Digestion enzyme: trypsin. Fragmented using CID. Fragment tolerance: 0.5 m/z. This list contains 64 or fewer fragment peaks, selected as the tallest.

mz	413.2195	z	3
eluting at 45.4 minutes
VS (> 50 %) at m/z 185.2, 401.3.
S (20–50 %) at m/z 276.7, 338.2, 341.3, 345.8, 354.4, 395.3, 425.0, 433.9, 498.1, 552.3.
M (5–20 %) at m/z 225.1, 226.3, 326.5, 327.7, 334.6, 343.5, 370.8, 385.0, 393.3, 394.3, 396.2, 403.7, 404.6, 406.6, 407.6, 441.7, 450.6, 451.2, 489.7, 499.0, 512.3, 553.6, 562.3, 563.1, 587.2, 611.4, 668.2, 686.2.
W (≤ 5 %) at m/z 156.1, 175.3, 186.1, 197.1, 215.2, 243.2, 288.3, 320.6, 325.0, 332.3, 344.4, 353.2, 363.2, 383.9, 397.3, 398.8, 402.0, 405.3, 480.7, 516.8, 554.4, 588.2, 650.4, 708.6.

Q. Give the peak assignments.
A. 338.2 -> y2 +YR, 451.2 -> y3 +L, 552.3 -> y4 +T, 276.7 -> y4^2+, 405.3 -> y7^2+ +TGV, 433.9 -> y8^2+ +G, 498.1 -> y9^2+ +E, 243.2 -> b2 +EI, 587.2 -> b6, 686.2 -> b7 +V, 343.5 -> b7^2+, 394.3 -> b8^2+ +T, 450.6 -> b9^2+ +L, 345.8 -> y6-H2O^2+, 225.1 -> b2-H2O, 512.3 -> b5-H2O, 441.7 -> b9-H2O^2+

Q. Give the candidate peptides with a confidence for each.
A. EIEGTGVTLYR [99%]